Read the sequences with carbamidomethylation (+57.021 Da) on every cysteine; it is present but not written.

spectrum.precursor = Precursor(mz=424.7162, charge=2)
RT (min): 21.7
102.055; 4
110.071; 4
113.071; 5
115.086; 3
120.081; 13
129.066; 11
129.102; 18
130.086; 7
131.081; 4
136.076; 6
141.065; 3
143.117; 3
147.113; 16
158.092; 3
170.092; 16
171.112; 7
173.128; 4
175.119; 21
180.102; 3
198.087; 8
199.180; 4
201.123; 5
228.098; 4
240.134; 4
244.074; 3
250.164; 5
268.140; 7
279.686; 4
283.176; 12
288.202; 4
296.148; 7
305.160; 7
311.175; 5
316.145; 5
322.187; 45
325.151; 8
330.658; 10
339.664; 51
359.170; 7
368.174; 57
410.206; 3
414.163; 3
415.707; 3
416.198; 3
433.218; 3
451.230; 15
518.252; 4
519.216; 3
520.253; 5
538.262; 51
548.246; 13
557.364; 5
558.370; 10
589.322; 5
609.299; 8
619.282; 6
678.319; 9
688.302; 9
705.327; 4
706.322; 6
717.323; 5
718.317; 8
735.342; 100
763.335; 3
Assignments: 175.119 (y1), 322.187 (y2), 451.230 (y3), 538.262 (y4), 609.299 (y5), 678.319 (y6), 339.664 (y6^2), 735.342 (y7), 368.174 (y7^2), 171.112 (b2), 240.134 (b3), 311.175 (b4), 158.092 (y1-17), 305.160 (y2-17), 433.218 (y3-18), 520.253 (y4-18), 296.148 (y5-18^2), 330.658 (y6-18^2), 718.317 (y7-17), 359.170 (y7-18^2), 143.117 (a2), 283.176 (a4), 415.707 (precursor-18^2), 113.071 (S(-h2o)A-28 internal), 141.065 (S(-h2o)A internal), 198.087 (GS(-h2o)A internal), 228.098 (S(-h2o)AS internal), 102.055 (E immonium), 120.081 (F immonium)
Sequences that fit:
* LGS(-h2o)ASEFR - 90%
PTMs: dehydration on S3; Formula: C37H57N11O12; Calculated mass: 847.4188 Da; Matched intensity: 69%; Bonds covered: 7 of 7; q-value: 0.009; Observed mass: 847.418 Da; Order taken from the database: none

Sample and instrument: Experimental condition: run type: standard; material: synthetic tryptic peptide pool. Spectra were acquired by HCD fragmentation; the instrument was Orbitrap Fusion ETD. Material: synthetic peptides.